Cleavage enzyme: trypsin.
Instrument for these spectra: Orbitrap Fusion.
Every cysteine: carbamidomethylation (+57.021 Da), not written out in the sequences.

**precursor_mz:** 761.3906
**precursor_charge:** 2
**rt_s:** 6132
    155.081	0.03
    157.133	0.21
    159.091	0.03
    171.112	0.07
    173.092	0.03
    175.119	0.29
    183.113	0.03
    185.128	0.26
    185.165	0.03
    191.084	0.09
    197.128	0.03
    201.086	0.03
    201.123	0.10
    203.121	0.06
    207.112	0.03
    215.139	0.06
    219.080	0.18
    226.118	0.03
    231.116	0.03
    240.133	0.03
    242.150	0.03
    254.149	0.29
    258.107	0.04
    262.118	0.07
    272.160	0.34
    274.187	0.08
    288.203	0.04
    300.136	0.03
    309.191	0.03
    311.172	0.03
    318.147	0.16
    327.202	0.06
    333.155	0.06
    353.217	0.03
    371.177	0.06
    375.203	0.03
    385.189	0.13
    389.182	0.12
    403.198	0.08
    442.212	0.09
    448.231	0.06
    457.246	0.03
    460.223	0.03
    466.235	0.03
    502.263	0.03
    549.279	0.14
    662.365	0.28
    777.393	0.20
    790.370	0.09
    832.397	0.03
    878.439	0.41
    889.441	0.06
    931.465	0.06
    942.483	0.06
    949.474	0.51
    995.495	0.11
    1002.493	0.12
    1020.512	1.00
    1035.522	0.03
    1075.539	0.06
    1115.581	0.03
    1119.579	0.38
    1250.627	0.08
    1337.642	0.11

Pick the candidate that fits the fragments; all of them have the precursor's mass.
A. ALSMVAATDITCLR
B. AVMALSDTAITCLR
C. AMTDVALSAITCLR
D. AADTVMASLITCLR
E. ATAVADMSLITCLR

(A)
b and y ions with a match: 16 for A, 7 for B, 5 for C, 6 for D and 6 for E.

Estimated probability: 0.99
Annotation:
* 155.081 = int. AT-H2O
* 157.133 = a(2)
* 171.112 = int. VA
* 173.092 = int. AT
* 175.119 = y(1)
* 183.113 = int. LS-H2O
* 185.128 = b(2)
* 191.084 = int. SM-CO
* 197.128 = int. IT-H2O
* 201.123 = int. LS
* 203.121 = int. MV-CO
* 215.139 = int. IT
* 219.080 = int. SM
* 231.116 = int. MV
* 242.150 = int. VAA
* 254.149 = b(3)-H2O
* 272.160 = b(3)
* 288.203 = y(2)
* 300.136 = int. SMV-H2O
* 318.147 = int. SMV
* 375.203 = a(4)
* 385.189 = b(4)-H2O
* 389.182 = int. SMVA
* 403.198 = b(4)
* 448.231 = y(3)
* 466.235 = y(8)-H2O²⁺
* 502.263 = b(5)
* 549.279 = y(4)
* 662.365 = y(5)
* 777.393 = y(6)
* 878.439 = y(7)
* 931.465 = y(8)-H2O
* 949.474 = y(8)
* 1002.493 = y(9)-H2O
* 1020.512 = y(9)
* 1119.579 = y(10)
* 1250.627 = y(11)
* 1337.642 = y(12)